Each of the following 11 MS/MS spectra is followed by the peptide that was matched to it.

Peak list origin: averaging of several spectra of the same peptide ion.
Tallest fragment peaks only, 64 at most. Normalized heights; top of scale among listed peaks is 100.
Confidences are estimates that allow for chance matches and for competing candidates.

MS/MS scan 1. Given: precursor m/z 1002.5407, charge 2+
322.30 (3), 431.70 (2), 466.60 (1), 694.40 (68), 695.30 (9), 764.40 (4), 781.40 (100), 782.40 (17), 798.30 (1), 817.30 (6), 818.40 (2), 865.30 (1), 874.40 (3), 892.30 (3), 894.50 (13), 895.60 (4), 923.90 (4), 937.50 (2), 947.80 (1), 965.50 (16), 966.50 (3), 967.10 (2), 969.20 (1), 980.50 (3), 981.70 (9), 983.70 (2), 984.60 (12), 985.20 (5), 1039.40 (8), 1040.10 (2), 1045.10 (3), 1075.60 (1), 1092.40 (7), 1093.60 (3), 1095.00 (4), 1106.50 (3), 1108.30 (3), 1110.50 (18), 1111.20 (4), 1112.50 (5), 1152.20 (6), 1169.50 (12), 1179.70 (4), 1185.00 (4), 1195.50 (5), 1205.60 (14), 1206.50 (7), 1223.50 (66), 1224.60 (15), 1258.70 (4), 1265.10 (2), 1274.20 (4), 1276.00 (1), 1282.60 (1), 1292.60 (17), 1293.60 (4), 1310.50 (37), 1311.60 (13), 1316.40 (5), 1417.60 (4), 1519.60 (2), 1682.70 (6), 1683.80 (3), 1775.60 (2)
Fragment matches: y2 +FR 322.30, y5 +PFQ 694.40, y6 +S 781.40, y7 +I 894.50, y8 +A 965.50, y9 +F 1112.50, y10 +G 1169.50, y11 +F 1316.40, y12 +T 1417.60, b8 892.30, b9 +F 1039.40, b10 +A 1110.50, b11 +I 1223.50, b12 +S 1310.50, b15 +PFQ 1682.70, y6-NH3 764.40, b7-H2O 817.30, b8-H2O 874.40, b10-H2O 1092.40, b11-H2O 1205.60, b12-H2O 1292.60, a11 1195.50, y5 M+1 695.30, y6 M+1 782.40, y7 M+1 895.60, y8 M+1 966.50, b11 M+1 1224.60, b12 M+1 1311.60, b15 M+1 1683.80
Assignment: VLQFVTFGFAISPFQFR
How sure: 99%
Intensity explained: 81% | Bond coverage: 9 of 16 | Stretches of unproven order: V1-V5, P13-Q15, F16-R17

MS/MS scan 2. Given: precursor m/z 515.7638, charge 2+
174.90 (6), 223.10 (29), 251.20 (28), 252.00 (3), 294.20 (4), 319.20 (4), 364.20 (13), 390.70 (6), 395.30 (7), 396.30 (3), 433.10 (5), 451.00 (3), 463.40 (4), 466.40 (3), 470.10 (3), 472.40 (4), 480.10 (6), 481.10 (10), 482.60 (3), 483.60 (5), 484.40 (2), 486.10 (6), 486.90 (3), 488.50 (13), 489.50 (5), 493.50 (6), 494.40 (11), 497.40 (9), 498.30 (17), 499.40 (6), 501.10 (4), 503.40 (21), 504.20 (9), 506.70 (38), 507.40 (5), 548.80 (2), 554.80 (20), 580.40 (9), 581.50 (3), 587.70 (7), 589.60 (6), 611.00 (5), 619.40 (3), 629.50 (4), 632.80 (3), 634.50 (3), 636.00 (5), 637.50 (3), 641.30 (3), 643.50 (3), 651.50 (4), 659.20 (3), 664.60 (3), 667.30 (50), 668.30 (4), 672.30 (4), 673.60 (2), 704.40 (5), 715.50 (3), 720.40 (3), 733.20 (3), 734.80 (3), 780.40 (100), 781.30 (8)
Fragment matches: y2 +FK 294.20, y3 +T 395.30, y4 +A 466.40, y5 +N 580.40, y6 +S 667.30, y7 +L 780.40, b2 +SY 251.20, b3 +L 364.20, b6-NH3 619.40, b7-NH3 720.40, a2 223.10, parent-H2O 2+ 506.70, y5 M+1 581.50, y6 M+1 668.30, y7 M+1 781.30
Assignment: SYLSNATFK
How sure: 99%
Intensity explained: 52% | Bond coverage: 6 of 8 | Stretches of unproven order: S1-Y2, F8-K9

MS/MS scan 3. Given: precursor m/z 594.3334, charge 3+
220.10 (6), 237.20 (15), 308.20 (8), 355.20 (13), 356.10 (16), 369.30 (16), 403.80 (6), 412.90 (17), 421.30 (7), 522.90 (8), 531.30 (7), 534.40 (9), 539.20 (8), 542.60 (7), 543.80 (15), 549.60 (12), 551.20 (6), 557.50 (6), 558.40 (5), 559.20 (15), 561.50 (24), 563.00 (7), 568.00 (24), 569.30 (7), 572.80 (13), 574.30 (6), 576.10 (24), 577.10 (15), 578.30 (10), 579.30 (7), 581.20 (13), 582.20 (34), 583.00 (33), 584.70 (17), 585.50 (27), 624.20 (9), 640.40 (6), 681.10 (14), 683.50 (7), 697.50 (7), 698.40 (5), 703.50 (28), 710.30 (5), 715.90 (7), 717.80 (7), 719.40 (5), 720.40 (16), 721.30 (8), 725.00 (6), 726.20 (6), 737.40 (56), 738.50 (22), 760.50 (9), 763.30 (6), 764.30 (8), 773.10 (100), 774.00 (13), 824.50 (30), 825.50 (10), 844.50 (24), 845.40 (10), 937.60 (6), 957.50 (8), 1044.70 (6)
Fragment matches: y5 539.20, y6 +T 640.40, y7 +P 737.40, y7 2+ 369.30, y8 +S 824.50, y8 2+ 412.90, y9 +I 937.60, y11 2+ +YF 624.20, y12 2+ +I 681.10, y14 2+ +AL 773.10, y15 3+ +H 561.50, b2 +VH 237.20, b3 +A 308.20, b4 +L 421.30, b5 +I 534.40, b6 +Y 697.50, b7 +F 844.50, b8 +I 957.50, b9 +S 1044.70, b9 2+ 522.90, y7-NH3 720.40, y7-NH3 M+1 721.30, y7 M+1 738.50, y8 M+1 825.50, b7 M+1 845.40
Assignment: VHALIYFISPTGHGLR
How sure: 99%
Intensity explained: 49% | Bond coverage: 11 of 15 | Stretches of unproven order: G12-R16

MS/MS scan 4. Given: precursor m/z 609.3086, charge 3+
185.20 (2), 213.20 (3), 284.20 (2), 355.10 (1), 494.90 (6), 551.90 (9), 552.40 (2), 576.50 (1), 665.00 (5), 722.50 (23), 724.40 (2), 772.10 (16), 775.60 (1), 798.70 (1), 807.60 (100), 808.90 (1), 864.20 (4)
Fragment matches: y8 2+ 494.90, y9 2+ +N 551.90, y11 2+ +LL 665.00, y12 2+ +D 722.50, y13 2+ +V 772.10, y14 2+ +A 807.60, y15 2+ +L 864.20, b2 +VL 213.20, b3 +A 284.20, b7 724.40
Assignment: VLAVDLLNPSHESEM[Oxidation]R
How sure: 90%
Intensity explained: 94% | Bond coverage: 7 of 15 | Stretches of unproven order: P9-R16

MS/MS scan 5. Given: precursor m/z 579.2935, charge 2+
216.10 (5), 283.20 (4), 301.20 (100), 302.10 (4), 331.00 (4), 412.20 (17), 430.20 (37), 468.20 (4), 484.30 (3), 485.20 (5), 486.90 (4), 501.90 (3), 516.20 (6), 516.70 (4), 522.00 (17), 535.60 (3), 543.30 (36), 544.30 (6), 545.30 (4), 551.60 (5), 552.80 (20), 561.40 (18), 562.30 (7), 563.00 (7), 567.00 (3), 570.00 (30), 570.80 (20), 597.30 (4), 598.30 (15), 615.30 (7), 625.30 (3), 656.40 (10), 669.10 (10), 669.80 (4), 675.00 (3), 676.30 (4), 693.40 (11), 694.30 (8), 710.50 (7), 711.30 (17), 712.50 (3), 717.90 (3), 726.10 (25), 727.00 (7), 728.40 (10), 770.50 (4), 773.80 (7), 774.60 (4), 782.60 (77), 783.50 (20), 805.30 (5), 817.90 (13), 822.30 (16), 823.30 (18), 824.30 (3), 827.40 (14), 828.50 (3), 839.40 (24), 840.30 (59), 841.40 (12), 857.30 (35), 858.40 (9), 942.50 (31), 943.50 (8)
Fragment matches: y3 +PGK 301.20, y4 +E 430.20, y5 +L 543.30, y6 +I 656.40, y7 +N 770.50, y8 +G 827.40, y9 +D 942.50, b2 +TN 216.10, b3 +D 331.00, b6 +GNI 615.30, b7 +L 728.40, b8 +E 857.30, y3-H2O 283.20, y4-H2O 412.20, b5-NH3 485.20, b6-H2O 597.30, b6-NH3 598.30, b7-NH3 711.30, b8-H2O 839.40, y5 M+1 544.30, y8 M+1 828.50, b8 M+1 858.40, y9 M+1 943.50
Assignment: TNDGNILEPGK
How sure: 99%
Intensity explained: 46% | Bond coverage: 7 of 10 | Stretches of unproven order: T1-N2, P9-K11

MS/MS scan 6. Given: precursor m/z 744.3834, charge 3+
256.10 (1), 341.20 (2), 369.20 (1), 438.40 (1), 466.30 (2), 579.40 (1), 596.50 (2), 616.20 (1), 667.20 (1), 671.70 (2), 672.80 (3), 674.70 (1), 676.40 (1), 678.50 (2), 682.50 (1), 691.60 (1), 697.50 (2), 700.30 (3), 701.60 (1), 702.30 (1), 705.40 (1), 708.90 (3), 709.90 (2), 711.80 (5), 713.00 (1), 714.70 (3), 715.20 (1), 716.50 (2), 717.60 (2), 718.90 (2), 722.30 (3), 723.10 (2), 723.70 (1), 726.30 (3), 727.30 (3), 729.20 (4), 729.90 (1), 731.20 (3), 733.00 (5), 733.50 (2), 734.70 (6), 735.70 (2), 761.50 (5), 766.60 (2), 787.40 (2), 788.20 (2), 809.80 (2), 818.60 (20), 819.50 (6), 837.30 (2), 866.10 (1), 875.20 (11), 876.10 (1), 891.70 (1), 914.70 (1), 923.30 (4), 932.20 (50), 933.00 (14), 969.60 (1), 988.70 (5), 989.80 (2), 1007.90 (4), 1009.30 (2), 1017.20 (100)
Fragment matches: y14 2+ 761.50, y15 2+ +N 818.60, y16 2+ +L 875.20, y17 2+ +N 932.20, y18 2+ +I 988.70, y19 2+ +G 1017.20, b5-NH3 466.30
Assignment: VVGINLNGAYYTAQAAGHHFK
How sure: 99%
Intensity explained: 59% | Bond coverage: 6 of 20 | Stretches of unproven order: G8-K21

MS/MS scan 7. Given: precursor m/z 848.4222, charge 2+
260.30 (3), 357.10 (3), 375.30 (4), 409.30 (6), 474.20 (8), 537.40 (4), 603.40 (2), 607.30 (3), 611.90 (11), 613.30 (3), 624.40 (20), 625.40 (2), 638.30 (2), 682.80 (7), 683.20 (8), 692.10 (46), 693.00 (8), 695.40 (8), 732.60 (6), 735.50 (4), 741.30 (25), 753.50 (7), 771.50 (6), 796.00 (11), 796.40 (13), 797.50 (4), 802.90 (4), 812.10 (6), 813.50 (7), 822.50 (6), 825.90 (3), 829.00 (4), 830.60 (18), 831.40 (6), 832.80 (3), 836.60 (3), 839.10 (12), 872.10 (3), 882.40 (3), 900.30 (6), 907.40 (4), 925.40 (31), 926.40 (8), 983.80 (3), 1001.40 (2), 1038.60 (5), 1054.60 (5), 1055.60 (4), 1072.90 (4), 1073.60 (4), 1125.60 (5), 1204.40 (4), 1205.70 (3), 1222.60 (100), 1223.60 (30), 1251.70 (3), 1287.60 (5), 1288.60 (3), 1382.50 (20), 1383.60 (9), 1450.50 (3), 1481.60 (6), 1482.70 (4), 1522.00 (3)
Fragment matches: y3 +YAR 409.30, y4 +Q 537.40, y5 +S 624.40, y6 +A 695.40, y7 +T 796.40, y8 +E 925.40, y9 +I 1038.60, y10 +S 1125.60, y11 +P 1222.60, y11 2+ 611.90, y12 +C[Carbamidomethyl] 1382.50, y12 2+ 692.10, y13 +V 1481.60, y13 2+ 741.30, b4 474.20, b7 +PSI 771.50, b8 +E 900.30, b9 +T 1001.40, b12 +ASQ 1287.60, b13 +Y 1450.50, y5-NH3 607.30, y8-H2O 907.40, b7-H2O 753.50, b8-H2O 882.40, b10-H2O 1054.60, parent-H2O 2+ 839.10, y5 M+1 625.40, y7 M+1 797.50, y8 M+1 926.40, b10-H2O M+1 1055.60, y11 M+1 1223.60, b12 M+1 1288.60, y12 M+1 1383.60, y13 M+1 1482.70
Assignment: TIVC[Carbamidomethyl]PSIETASQYAR
How sure: 99%
Intensity explained: 74% | Bond coverage: 12 of 14 | Stretches of unproven order: T1-I2, A14-R15

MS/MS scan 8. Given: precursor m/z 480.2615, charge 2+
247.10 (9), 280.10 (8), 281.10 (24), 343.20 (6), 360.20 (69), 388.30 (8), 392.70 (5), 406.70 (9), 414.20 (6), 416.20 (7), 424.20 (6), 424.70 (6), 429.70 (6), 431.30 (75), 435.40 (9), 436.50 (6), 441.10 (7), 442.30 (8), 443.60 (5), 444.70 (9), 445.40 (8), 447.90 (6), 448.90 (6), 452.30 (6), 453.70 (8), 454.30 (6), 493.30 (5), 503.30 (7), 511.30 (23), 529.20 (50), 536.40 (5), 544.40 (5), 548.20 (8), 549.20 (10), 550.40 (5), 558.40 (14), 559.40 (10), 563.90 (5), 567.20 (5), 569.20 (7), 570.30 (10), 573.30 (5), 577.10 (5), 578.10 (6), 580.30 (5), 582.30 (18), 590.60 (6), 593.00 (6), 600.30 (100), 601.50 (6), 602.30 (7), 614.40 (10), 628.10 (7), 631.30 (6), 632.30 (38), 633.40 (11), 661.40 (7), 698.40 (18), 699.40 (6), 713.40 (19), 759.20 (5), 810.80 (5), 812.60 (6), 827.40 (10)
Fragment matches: y2 +NN 247.10, y3 +L 360.20, y4 +A 431.30, y6 +SL 631.30, b4 416.20, b5 +L 529.20, b6 +A 600.30, b7 +L 713.40, b8 +N 827.40, y4-NH3 414.20, b5-H2O 511.30, b6-H2O 582.30
Assignment: TVQSLALNN
How sure: 99%
Intensity explained: 49% | Bond coverage: 6 of 8 | Stretches of unproven order: T1-Q3

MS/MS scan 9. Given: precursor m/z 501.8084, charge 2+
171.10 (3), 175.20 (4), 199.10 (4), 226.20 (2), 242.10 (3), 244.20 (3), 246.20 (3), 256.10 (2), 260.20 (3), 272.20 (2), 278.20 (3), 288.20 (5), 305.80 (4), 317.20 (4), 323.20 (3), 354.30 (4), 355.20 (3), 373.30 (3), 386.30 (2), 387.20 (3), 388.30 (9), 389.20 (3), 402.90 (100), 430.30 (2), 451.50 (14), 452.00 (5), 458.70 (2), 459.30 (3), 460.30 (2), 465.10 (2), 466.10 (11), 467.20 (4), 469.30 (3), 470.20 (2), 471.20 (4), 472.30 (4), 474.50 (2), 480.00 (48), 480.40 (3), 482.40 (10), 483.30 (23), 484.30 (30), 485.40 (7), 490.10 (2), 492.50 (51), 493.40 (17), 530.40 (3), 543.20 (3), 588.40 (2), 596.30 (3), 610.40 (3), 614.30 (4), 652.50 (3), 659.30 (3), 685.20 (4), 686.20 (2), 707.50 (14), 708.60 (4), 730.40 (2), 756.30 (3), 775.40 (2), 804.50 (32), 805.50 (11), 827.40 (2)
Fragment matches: y1 +R 175.20, y2 +P 272.20, y4 +PL 482.40, y5 +K 610.40, y6 +P 707.50, y7 +P 804.50, y7 2+ 402.90, y8 2+ +P 451.50, b2 +TP 199.10, b3-H2O 278.20, a2 171.10, parent-H2O 2+ 492.50, y6 M+1 708.60, y7 M+1 805.50
Assignment: TPPPKPLPR
How sure: 99%
Intensity explained: 48% | Bond coverage: 7 of 8 | Stretches of unproven order: P6-L7

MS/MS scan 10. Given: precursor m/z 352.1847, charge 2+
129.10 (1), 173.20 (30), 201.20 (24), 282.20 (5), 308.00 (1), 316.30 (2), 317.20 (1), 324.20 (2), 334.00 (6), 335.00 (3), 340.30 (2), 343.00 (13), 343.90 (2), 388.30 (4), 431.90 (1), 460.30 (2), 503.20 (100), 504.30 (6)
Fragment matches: y4 388.30, y5 +D 503.20, b2 +TV 201.20, b3 +D 316.30, a2 173.20, parent-H2O 2+ 343.00, y5 M+1 504.30
Assignment: TVDGPSK
How sure: 90%
Intensity explained: 87% | Bond coverage: 2 of 6 | Stretches of unproven order: T1-V2, G4-K7

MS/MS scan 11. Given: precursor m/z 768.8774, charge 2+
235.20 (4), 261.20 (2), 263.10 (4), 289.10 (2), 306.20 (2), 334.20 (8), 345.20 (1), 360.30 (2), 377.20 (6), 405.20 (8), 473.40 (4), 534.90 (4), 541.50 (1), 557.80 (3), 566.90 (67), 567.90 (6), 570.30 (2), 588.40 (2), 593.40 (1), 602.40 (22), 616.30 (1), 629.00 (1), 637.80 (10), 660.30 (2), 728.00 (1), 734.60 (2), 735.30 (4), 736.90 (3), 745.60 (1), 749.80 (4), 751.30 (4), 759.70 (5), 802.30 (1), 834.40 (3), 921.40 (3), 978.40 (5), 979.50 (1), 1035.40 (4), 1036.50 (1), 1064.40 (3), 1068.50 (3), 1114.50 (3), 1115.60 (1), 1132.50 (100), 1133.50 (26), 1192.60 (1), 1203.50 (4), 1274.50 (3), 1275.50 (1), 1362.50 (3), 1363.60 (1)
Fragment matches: y3 +AVR 345.20, y4 +Q 473.40, y6 +M[Oxidation]D 735.30, y7 +V 834.40, y9 +GS 978.40, y10 +G 1035.40, y11 +P 1132.50, y11 2+ 566.90, y12 +A 1203.50, y12 2+ 602.40, y13 +A 1274.50, y13 2+ 637.80, b2 +YV 263.10, b3 +A 334.20, b4 +A 405.20, b7 +PGG 616.30, b11 1064.40, b14 +QAV 1362.50, y11-H2O 1114.50, y11-H2O 2+ 557.80, a2 235.20, a4 377.20, y9 M+1 979.50, y10 M+1 1036.50, y11-H2O M+1 1115.60, y11 M+1 1133.50, y13 M+1 1275.50, b14 M+1 1363.60
Assignment: YVAAPGGSVM[Oxidation]DQAVR
How sure: 99%
Intensity explained: 85% | Bond coverage: 11 of 14 | Stretches of unproven order: Y1-V2, M10-D11, A13-V14

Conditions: Species sampled: Schizosaccharomyces pombe. Spectra were acquired by CID fragmentation. Low-resolution MS/MS; allow 0.5 m/z on fragment masses.